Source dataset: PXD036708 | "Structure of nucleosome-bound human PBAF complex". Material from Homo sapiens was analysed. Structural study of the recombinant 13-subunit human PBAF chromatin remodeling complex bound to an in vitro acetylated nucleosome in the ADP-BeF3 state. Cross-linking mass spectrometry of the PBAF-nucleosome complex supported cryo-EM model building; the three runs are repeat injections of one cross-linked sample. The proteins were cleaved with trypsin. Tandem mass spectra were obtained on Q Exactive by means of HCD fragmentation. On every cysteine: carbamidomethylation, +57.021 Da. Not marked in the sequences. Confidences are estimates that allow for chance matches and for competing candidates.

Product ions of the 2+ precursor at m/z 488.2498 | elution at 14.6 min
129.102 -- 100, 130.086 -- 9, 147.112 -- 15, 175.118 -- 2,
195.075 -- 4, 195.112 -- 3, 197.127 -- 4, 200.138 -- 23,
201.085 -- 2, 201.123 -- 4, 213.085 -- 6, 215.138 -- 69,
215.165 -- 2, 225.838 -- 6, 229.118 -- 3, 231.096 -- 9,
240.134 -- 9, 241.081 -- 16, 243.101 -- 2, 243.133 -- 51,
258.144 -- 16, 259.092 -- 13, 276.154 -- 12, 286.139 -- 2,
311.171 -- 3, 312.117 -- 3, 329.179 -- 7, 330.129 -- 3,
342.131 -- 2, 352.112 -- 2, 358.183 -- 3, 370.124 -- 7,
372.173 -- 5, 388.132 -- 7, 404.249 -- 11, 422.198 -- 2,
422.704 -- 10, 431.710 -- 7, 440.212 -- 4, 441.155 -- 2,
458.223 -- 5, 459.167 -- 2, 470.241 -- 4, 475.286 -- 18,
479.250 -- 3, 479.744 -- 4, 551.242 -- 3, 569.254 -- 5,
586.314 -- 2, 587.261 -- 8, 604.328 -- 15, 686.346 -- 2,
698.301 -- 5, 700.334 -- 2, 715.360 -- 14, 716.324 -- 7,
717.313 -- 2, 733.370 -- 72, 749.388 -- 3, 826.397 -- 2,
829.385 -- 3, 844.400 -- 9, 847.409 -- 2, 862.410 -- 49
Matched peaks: y1-H2O = 129.10, y6 = 733.37, a2 = 215.14, b2 = 243.13, y7 = 862.41, int AK = 200.14, y4 = 475.29, int EE-H2O = 241.08, y2-H2O = 258.14, y1 = 147.11, y5 = 604.33, y6-H2O = 715.36, int EE = 259.09, y2 = 276.15, y3 = 404.25, y7-H2O^2+ = 422.70, y7-H2O = 844.40, int EE-CO = 231.10, y1-NH3 = 130.09, int EAK = 329.18, y7^2+ = 431.71, int EEE-H2O = 370.12, int EEE = 388.13, b3 = 372.17, int EEAK = 458.22, int EEA-H2O = 312.12, int EAK-H2O = 311.17, precursor-H2O^2+ = 479.25, int EEA = 330.13, b7 = 829.39, y6-H2O^2+ = 358.18, int EA = 201.09, y5-H2O = 586.31, int EEEA = 459.17
Top candidate: IEEEAKEK
How sure: 99%
Modified residues: none
Molecular formula: C41H70N10O17
Monoisotopic mass: 974.4920 Da
Share of listed intensity explained: 85%
Taxon: Homo sapiens
Neutral mass: 974.485 Da